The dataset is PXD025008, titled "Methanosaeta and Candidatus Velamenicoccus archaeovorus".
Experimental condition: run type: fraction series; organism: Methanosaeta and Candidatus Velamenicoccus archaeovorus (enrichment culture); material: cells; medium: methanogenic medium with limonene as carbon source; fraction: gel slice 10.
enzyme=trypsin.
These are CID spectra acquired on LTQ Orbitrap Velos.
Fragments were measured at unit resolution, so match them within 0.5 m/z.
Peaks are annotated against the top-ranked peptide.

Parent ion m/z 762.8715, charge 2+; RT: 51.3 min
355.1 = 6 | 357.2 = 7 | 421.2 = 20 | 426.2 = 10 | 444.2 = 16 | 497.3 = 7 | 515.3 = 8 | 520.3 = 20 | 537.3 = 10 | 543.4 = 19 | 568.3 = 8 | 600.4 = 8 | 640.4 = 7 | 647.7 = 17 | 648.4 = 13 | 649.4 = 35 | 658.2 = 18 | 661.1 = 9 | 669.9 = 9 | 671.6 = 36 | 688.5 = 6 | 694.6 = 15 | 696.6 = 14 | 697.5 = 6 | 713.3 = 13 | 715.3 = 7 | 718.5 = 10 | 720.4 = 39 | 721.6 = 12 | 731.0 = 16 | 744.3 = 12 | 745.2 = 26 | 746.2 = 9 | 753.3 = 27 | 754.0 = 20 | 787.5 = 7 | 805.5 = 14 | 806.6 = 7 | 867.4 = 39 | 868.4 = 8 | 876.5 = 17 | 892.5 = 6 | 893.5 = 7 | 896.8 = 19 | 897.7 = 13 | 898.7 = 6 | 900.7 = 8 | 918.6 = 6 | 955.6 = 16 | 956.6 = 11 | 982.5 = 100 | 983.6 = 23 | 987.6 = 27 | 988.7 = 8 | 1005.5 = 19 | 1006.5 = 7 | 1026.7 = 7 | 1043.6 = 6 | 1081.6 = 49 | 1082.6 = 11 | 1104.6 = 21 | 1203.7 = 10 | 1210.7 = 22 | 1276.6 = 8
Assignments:
421.2,y3+ +VM(+15.99)R
520.3,y4+ +V
649.4,y5+ +E
720.4,y6+ +A
867.4,y7+ +F
982.5,y8+ +D
1081.6,y9+ +V
1210.7,y10+ +E
669.9,y12++ +GA
444.2,b5+
543.4,b6+ +V
658.2,b7+ +D
805.5,b8+ +F
876.5,b9+ +A
1005.5,b10+ +E
1104.6,b11+ +V
1203.7,b12+ +V
426.2,b5-H2O+
640.4,b7-H2O+
787.5,b8-H2O+
987.6,b10-H2O+
515.3,a6+
754.0,precursor-H2O++
806.6,b8+ 13C
868.4,y7+ 13C
983.6,y8+ 13C
988.7,b10-H2O+ 13C
1006.5,b10+ 13C
1082.6,y9+ 13C
Possible peptides:
1. VSGAEVDFAEVVM(+15.99)R (99%)
Modifications: oxidation on M13
Monoisotopic mass: 1523.7290 Da
Error: -0.4 ppm
Share of listed intensity explained: 60%
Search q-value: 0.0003
Precursor neutral mass: 1523.728 Da
Residues whose order the peaks leave open: V1-S2, G3-A4, M13-R14